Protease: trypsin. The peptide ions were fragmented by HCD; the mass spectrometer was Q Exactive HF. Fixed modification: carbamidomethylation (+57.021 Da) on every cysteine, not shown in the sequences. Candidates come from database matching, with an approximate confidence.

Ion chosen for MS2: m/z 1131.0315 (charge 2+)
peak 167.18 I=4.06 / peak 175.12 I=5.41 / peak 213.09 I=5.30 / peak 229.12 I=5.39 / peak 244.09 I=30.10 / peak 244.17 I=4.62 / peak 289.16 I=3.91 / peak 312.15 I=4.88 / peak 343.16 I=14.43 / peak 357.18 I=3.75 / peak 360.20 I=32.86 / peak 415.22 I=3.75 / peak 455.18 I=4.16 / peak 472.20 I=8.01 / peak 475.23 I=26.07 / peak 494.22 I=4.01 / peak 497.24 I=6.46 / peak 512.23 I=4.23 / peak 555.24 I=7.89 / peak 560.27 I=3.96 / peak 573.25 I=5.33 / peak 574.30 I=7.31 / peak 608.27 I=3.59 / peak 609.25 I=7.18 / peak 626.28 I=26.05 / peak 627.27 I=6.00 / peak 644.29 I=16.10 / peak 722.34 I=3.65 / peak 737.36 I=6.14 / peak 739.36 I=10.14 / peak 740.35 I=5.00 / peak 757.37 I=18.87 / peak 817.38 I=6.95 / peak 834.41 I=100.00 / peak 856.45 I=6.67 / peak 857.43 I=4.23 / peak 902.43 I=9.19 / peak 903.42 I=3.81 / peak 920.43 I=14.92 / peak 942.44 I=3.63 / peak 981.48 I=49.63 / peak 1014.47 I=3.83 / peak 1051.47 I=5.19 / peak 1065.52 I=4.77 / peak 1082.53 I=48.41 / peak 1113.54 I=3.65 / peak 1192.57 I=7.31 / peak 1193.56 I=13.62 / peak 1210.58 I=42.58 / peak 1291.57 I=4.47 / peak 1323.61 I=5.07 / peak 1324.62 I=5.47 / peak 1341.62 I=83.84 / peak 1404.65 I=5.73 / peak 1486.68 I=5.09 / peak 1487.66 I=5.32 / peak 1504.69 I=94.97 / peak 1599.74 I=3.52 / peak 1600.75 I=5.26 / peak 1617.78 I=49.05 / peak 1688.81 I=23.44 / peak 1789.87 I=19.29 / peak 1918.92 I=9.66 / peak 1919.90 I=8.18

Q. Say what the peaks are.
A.
* 175.12 = y1
* 289.16 = y2
* 360.20 = y3
* 475.23 = y4
* 574.30 = y5
* 737.36 = y6
* 834.41 = y7
* 981.48 = y8
* 1082.53 = y9
* 1210.58 = y10
* 1341.62 = y11
* 1504.69 = y12
* 1617.78 = y13
* 1688.81 = y14
* 1789.87 = y15
* 244.09 = b2
* 343.16 = b3
* 472.20 = b4
* 573.25 = b5
* 644.29 = b6
* 757.37 = b7
* 920.43 = b8
* 1051.47 = b9
* 817.38 = y7-NH3
* 1192.57 = y10-H2O
* 1193.56 = y10-NH3
* 1323.61 = y11-H2O
* 1486.68 = y12-H2O
* 1487.66 = y12-NH3
* 1600.75 = y13-NH3
* 455.18 = b4-NH3
* 555.24 = b5-H2O
* 626.28 = b6-H2O
* 627.27 = b6-NH3
* 739.36 = b7-H2O
* 740.35 = b7-NH3
* 902.43 = b8-H2O
* 229.12 = internal VE
* 357.18 = internal QVE
* 415.22 = internal ETAL
* 1324.62 = y11-H2O+i

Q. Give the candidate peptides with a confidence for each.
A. DQVETALYMQTFPYVDANR
ID confidence: 99%

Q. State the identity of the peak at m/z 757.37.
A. At m/z 757.37 the ion is b7, which denotes the first 7 residues (DQVETAL), charge 1+.